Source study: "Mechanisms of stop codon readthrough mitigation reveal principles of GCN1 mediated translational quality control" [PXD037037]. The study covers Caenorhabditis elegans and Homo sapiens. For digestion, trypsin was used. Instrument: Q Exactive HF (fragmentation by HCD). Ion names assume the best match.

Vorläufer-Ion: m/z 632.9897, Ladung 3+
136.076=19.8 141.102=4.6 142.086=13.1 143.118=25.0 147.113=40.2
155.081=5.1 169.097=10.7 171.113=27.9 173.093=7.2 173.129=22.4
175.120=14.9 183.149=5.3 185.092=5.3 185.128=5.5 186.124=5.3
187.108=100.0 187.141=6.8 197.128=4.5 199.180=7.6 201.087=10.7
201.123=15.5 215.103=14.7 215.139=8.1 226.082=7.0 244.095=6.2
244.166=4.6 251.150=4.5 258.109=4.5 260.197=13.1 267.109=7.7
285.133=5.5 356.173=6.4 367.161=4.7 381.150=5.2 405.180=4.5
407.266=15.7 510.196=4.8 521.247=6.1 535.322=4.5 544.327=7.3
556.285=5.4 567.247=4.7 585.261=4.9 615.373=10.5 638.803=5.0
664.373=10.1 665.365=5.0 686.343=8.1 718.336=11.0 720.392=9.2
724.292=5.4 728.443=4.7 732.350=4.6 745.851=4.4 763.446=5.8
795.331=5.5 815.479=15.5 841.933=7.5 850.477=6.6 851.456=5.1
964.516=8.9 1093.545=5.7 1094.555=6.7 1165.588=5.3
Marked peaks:
- 147.11: y1
- 260.20: y2
- 407.27: y3
- 544.33: y4
- 615.37: y5
- 728.44: y6
- 815.48: y7
- 720.39: y12(2+)
- 841.93: y14(2+)
- 215.10: b2
- 724.29: b6
- 795.33: b7
- 585.26: b10(2+)
- 745.85: b13(2+)
- 187.11: a2
- 356.17: internal-AHF
- 381.15: internal-DQH
- 510.20: internal-DQHE
Proposed sequence: DVDQHEATK(cm)SIAHFLK
Confidence: 75%
Could also be: something else, 25%